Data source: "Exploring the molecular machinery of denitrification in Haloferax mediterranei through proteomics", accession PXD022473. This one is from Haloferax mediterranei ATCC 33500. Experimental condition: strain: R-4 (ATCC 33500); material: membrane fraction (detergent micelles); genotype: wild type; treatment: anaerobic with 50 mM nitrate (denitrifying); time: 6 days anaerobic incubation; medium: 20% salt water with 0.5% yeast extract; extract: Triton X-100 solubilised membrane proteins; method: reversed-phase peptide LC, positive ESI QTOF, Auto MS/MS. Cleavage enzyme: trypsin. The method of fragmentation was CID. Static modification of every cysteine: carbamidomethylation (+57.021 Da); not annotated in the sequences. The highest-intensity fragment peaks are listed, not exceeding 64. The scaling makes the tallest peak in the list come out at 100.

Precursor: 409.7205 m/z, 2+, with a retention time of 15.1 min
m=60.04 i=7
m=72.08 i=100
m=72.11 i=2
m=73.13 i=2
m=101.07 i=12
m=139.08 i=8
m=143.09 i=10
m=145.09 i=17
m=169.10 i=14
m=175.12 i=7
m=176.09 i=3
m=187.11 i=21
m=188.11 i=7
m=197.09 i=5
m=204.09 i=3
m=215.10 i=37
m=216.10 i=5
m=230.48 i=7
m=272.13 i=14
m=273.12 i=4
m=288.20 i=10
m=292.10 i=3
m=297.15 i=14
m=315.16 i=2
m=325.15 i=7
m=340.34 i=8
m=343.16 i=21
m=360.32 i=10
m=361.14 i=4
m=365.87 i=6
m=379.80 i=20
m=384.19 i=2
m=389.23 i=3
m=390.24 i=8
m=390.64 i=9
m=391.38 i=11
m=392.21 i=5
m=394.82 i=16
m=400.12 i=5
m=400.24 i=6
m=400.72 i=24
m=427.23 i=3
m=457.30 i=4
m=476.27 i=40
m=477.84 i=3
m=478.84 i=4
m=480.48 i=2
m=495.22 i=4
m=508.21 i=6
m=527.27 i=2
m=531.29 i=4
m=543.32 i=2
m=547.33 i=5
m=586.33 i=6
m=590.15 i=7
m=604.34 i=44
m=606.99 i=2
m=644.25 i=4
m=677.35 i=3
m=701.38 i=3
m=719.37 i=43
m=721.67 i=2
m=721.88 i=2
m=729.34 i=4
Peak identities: {"imm. V": 72.08, "y6": 604.34, "y7": 719.37, "b2": 215.10, "precursor-18^2": 400.72, "a2": 187.11, "b4": 343.16, "y2": 288.20, "y1": 175.12, "b4-18": 325.15, "y6-18": 586.33, "b2-18": 197.09, "y5": 547.33, "int GAS": 216.10}
Call: VDGASTLR
Confidence in the match: firm
Alternatives: nothing close
Mods: none | Calculated monoisotopic mass: 817.4294 Da | Precursor mass error: -3.6 ppm | Bond coverage: 6 of 7 | From protein: ABC transporter permease (ugpA, I3R8K5) | Location: 258-265 | Organism: Haloferax mediterranei | Residues whose order the peaks leave open: S5-T6